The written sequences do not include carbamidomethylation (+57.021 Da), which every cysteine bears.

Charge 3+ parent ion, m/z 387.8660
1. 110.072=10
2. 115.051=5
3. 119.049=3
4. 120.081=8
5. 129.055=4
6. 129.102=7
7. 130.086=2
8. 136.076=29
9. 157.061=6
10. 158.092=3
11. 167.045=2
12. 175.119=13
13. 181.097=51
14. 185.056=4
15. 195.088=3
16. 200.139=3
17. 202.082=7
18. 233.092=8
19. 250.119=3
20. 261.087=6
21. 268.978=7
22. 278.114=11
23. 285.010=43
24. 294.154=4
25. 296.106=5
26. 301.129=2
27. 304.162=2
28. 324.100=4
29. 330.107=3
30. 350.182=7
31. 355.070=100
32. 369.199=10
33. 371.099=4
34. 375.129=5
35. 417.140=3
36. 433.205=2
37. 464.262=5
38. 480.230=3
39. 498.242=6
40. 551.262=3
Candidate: KVCYIEGHR (medium, 70%)
Precursor neutral mass: 1160.576 Da
Ions assigned:
110.072  imm. H
136.076  imm. Y
158.092  y(1)-NH3
175.119  y(1)
369.199  y(3)
480.230  y(4)-H2O
498.242  y(4)
551.262  b(4)

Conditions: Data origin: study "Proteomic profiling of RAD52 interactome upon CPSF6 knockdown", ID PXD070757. The sample under study is from Homo sapiens. Protein cleavage by trypsin. Measured on Q Exactive (HCD).